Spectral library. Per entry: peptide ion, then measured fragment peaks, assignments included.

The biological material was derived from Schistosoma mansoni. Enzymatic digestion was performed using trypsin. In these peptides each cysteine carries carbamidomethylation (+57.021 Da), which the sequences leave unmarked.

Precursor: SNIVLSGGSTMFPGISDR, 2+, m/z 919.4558
129.1024 | 766; 130.0859 | 124; 133.0432 | 98; 136.0758 | 390; 147.1127 | 157; 156.0765 | 549;
157.0608 | 83; 159.0913 | 394; 169.1332 | 251; 171.1130 | 80; 173.1282 | 130; 175.1187 | 619 [y1];
183.1126 | 101; 183.1491 | 76; 185.1647 | 212; 195.0883 | 239; 197.1281 | 169; 201.1235 | 242;
202.0819 | 999 [b2]; 212.1026 | 150; 213.0870 | 197; 213.1593 | 136; 215.1389 | 87; 216.0984 | 91;
223.1070 | 135; 228.1339 | 95; 229.1180 | 92; 240.1334 | 119 [int LSG-H2O]; 243.1334 | 100; 251.1022 | 102;
258.1438 | 80 [int LSG]; 268.1658 | 110 [int PGI]; 270.1439 | 122; 283.1403 | 161; 287.1714 | 80 [a3]; 297.1564 | 132 [b3-H2O];
299.1352 | 119; 306.1195 | 149; 310.1387 | 78; 315.1661 | 888 [b3]; 324.1294 | 171; 337.1855 | 88;
377.1775 | 80 [y3]; 399.2713 | 77; 414.2350 | 160 [b4]; 423.1982 | 217; 429.2056 | 126; 440.2206 | 73;
451.2228 | 99; 453.2076 | 234; 492.2199 | 96; 509.2807 | 98; 516.2817 | 143; 566.2937 | 89;
567.2867 | 78; 576.2770 | 78; 580.2859 | 84; 583.2275 | 458; 584.3080 | 136; 627.3077 | 111 [y6-NH3];
628.3340 | 82; 644.3372 | 539 [y6]; 683.3445 | 135; 714.4501 | 128; 751.3191 | 163; 774.3746 | 103 [y7-NH3];
791.4032 | 215 [y7]; 826.3790 | 81; 865.3469 | 161; 866.3691 | 147; 885.4614 | 73; 900.5288 | 142;
921.4517 | 110; 922.4386 | 131 [y8]; 924.4695 | 88; 999.5921 | 171; 1023.4796 | 199; 1025.4531 | 84;
1034.4869 | 135; 1051.4536 | 89; 1097.5231 | 90; 1110.5386 | 85; 1148.5756 | 100; 1167.5597 | 85;
1168.5431 | 146; 1181.5444 | 155; 1224.5670 | 475 [y12]; 1226.5626 | 85; 1249.6732 | 169; 1252.5964 | 113;
1263.5969 | 80; 1293.6404 | 152; 1311.6022 | 832 [y13]; 1376.6479 | 79; 1424.6855 | 510 [y14]; 1426.6781 | 100;
1522.7581 | 107; 1523.7773 | 251; 1524.7491 | 197; 1839.9078 | 544
Match confidence: secure, 99%

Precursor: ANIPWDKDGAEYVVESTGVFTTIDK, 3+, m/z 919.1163
197.1284 | 299; 199.0714 | 129; 199.1799 | 228; 201.1233 | 656; 211.1444 | 272; 213.0876 | 158;
213.1594 | 421; 215.1394 | 227; 217.0814 | 138; 226.1182 | 262; 228.1340 | 209; 229.1173 | 414;
233.1649 | 130; 235.1438 | 134; 242.1137 | 211; 251.1495 | 182; 258.1445 | 201 [int TGV]; 261.1569 | 212;
262.1401 | 414 [y2]; 272.1707 | 238; 288.2023 | 188; 296.1249 | 135; 298.1396 | 154; 299.1713 | 221 [b3];
326.2437 | 122; 332.1616 | 156; 355.1612 | 115; 375.2206 | 143 [y3]; 399.1660 | 393 [int PWD]; 476.2725 | 354 [y4];
485.2568 | 146; 488.2525 | 128; 505.2496 | 255; 567.2671 | 236; 577.3204 | 377 [y5]; 642.2872 | 233 [int PWDKD];
653.3235 | 200; 664.3030 | 116; 705.3292 | 294; 724.4006 | 635 [y6]; 770.3494 | 334; 780.9316 | 298;
821.3803 | 279; 823.4569 | 220 [y7]; 829.4716 | 117; 830.8900 | 405; 841.4102 | 124; 842.5177 | 123;
880.4800 | 717 [y8]; 886.4905 | 432; 887.4800 | 128; 889.4207 | 160; 890.4033 | 130; 899.3857 | 679;
900.3761 | 434; 908.4066 | 143; 930.4689 | 114; 933.4249 | 218; 938.4471 | 122 [b17++]; 948.4395 | 134;
973.5493 | 290; 976.5181 | 127; 979.4519 | 115 [b9-H2O]; 981.5167 | 381 [y9]; 991.4884 | 121; 997.4658 | 132 [b9];
999.5823 | 215; 1003.4998 | 139; 1021.4775 | 134; 1032.5137 | 116; 1034.4456 | 118; 1035.4788 | 143;
1062.4496 | 999; 1065.4971 | 154; 1068.5571 | 669 [y10]; 1098.5352 | 118; 1112.5305 | 115; 1143.5437 | 153;
1160.5792 | 259; 1161.5225 | 504; 1162.5449 | 387; 1164.5443 | 152; 1179.5703 | 271 [y11-H2O]; 1180.5468 | 253 [y21++];
1181.5317 | 157; 1192.5833 | 137; 1197.5801 | 738 [y11]; 1198.5688 | 513; 1223.5526 | 125; 1226.6017 | 652;
1249.6698 | 144; 1251.6724 | 121; 1293.6108 | 129; 1296.6573 | 516 [y12]; 1360.6189 | 253 [b12]; 1362.6226 | 124;
1373.6635 | 479; 1522.7662 | 264; 1668.7369 | 120; 1836.8954 | 327
Match confidence: secure, 99%

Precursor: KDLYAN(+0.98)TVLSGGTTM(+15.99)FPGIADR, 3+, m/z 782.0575
167.0810 | 32; 169.1337 | 24; 171.0762 | 26; 175.1190 | 259 [y1]; 185.0920 | 36; 185.1285 | 32 [int IA];
185.1654 | 36; 197.1286 | 20; 201.1234 | 58 [int TV]; 204.1346 | 38; 213.0869 | 71; 225.0986 | 20;
226.1194 | 22 [b2-H2O]; 227.1029 | 19 [b2-NH3]; 228.1345 | 20; 244.1292 | 69 [b2]; 246.1233 | 26; 249.0901 | 35 [int TM(+15.99)];
261.1230 | 20; 274.1187 | 26; 277.1544 | 19 [int LY]; 290.1471 | 21 [y2]; 298.1412 | 30; 303.5041 | 20;
310.1395 | 24; 314.6744 | 35 [y6++]; 327.1306 | 21; 351.2031 | 27; 353.1823 | 19; 357.2130 | 28 [b3];
361.1830 | 128 [y3]; 375.1160 | 53; 381.1783 | 18; 386.2097 | 19; 395.6575 | 25; 395.6833 | 70 [b7-NH3++];
395.7219 | 50; 437.1797 | 29; 455.1881 | 59; 460.2042 | 40; 520.2761 | 75 [b4]; 531.2897 | 174 [y5];
558.3642 | 22; 568.2706 | 22; 591.3151 | 27 [b5]; 604.3151 | 18; 625.3347 | 141; 628.3419 | 999 [y6];
688.3358 | 20 [b6-H2O]; 690.8355 | 33; 692.4738 | 20; 700.9147 | 27; 706.3408 | 85 [b6]; 721.4890 | 18;
745.4208 | 24; 748.1961 | 20; 757.4037 | 20 [y7-H2O]; 775.4111 | 402 [y7]; 789.3750 | 24 [b7-H2O]; 795.3599 | 28;
803.3768 | 42; 807.3918 | 41 [b7]; 809.4561 | 26; 809.7092 | 19; 814.4790 | 22; 858.4434 | 171 [y8-CH4SO];
860.4445 | 32; 866.3785 | 21; 888.4536 | 65 [b8-H2O]; 898.4251 | 25 [b17-H2O++]; 902.4546 | 23; 906.4608 | 193 [b8];
922.4443 | 57 [y8]; 927.5012 | 25; 959.4970 | 99 [y9-CH4SO]; 975.4769 | 54; 976.4761 | 120; 999.4935 | 121;
1009.5741 | 27; 1019.5387 | 44 [b9]; 1023.4944 | 97 [y9]; 1029.4692 | 26; 1070.5271 | 22; 1074.5388 | 38;
1075.5496 | 188; 1088.5488 | 24; 1175.5874 | 32; 1185.5715 | 68; 1206.6024 | 40; 1212.3723 | 26;
1220.5757 | 26 [y12-H2O]; 1221.6477 | 165; 1261.6268 | 37; 1282.6094 | 94; 1326.6176 | 30; 1379.6602 | 113;
1582.7225 | 195; 1797.3301 | 30; 2270.2368 | 34; 3163.0671 | 99
Match confidence: secure, 99%